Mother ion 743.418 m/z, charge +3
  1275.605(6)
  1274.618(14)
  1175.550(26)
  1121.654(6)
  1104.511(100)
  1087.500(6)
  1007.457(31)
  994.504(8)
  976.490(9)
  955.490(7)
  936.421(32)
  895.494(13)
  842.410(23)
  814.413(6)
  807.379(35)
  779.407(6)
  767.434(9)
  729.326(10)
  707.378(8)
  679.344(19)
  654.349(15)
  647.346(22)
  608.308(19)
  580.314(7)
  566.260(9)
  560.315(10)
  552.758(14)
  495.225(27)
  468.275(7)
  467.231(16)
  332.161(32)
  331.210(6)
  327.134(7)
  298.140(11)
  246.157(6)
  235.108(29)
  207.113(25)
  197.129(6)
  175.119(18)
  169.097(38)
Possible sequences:
* ITDAVHAAGGTILLQLWHVGR 90%
Modified residues: none
Monoisotopic mass: 2227.2226 Da
Share of listed intensity explained: 15%
Bonds covered: 9 of 20
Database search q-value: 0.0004
Protein match: NADH:flavin oxidoreductase/NADH oxidase N-terminal domain-containing protein (SAMN04488557_0751, A0A1I7MYB3)
Precursor neutral mass: 2227.232 Da
Order not fixed by the main ion series: I1-A8, G9-T11, V19-G20
Peaks accounted for:
mz,ion
175.119,y1
197.129,b2-H2O
331.210,y3
468.275,y4
654.349,y5
767.434,y6
779.407,b8
895.494,y7
976.490,b11-H2O
994.504,b11
1121.654,y9
Probable second peptide in the scan: YALPAYYIVAPAEC(cam)SSNLAR, charge 3, m/z 743.71; its peaks: b2 235.108, y2 246.157, y5 560.315, y6 647.346, b6 679.344, y7 807.379, b7 842.410, y8 936.421, b8 955.490, y9 1007.457, y10 1104.511, y11 1175.550, y12 1274.618

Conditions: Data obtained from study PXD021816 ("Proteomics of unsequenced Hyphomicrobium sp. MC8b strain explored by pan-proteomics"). Sample from Hyphomicrobium sp. MC8b. Sample details: strain: MC8b; material: cells; medium: mineral minimal medium; time: exponential phase; genome: PRJEB40967. Proteins were subjected to digestion with trypsin. Instrument for these spectra: Q Exactive HF.